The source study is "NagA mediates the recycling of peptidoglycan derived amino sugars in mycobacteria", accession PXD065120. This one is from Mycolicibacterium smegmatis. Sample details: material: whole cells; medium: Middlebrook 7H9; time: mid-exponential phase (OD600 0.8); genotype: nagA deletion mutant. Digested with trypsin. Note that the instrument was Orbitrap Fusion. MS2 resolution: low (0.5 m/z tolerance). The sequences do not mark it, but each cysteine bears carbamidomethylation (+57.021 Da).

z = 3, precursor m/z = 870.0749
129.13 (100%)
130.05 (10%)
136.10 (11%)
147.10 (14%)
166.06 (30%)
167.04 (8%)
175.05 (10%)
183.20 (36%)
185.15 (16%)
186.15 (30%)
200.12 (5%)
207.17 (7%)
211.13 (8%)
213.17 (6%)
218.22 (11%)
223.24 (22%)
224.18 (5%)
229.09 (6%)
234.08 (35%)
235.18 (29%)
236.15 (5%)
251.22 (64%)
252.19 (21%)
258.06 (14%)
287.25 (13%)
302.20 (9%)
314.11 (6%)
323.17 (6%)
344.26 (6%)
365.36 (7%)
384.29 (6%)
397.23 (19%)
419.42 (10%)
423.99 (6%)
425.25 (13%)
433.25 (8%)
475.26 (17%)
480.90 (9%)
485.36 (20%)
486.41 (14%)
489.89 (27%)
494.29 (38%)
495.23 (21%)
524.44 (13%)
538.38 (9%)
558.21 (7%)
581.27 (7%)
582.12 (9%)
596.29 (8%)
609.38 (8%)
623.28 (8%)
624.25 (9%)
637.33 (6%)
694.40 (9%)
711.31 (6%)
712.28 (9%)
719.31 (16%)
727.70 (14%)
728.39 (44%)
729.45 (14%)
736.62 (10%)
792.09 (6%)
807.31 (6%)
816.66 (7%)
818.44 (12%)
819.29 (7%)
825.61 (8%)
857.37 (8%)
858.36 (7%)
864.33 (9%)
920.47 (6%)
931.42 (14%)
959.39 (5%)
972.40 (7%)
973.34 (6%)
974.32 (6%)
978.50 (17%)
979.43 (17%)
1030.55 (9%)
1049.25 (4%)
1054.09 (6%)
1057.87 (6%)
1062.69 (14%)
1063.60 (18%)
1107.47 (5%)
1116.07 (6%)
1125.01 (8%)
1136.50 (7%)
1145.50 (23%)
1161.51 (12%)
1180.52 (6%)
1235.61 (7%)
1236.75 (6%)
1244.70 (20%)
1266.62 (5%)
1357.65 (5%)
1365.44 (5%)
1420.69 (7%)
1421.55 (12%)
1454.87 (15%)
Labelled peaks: 147.10 (y1 +K) | 218.22 (y2 +A) | 365.36 (y3 +F) | 183.20 (y3(2+)) | 494.29 (y4 +E) | 623.28 (y5 +E) | 694.40 (y6 +A) | 857.37 (y7 +Y) | 972.40 (y8 +D) | 1420.69 (y12) | 1062.69 (y19(2+)) | 251.22 (b2 +LH) | 485.36 (b4 +PH) | 978.50 (b9) | 489.89 (b9(2+)) | 538.38 (b10(2+) +P) | 397.23 (b11(3+) +L) | 129.13 (y1-H2O) | 200.12 (y2-H2O) | 1357.65 (b13-NH3) | 736.62 (b14-H2O(2+)) | 223.24 (a2) | 136.10 (imm. Y)
Candidate: LHPHPPQGNPLGEDFDYAEEFAK (confident)
Modified residues: none; Elemental formula: C119H166N30O37; Mass error: -0.1 ppm; Intensity explained: 36%; Source protein: Catalase-peroxidase 2 (katG2, A0QXX7); Protein positions: 54-76; Neutral mass: 2607.203 Da; Order not fixed by the main ion series: L1-H2, P3-H4, P5-N9, G12-F15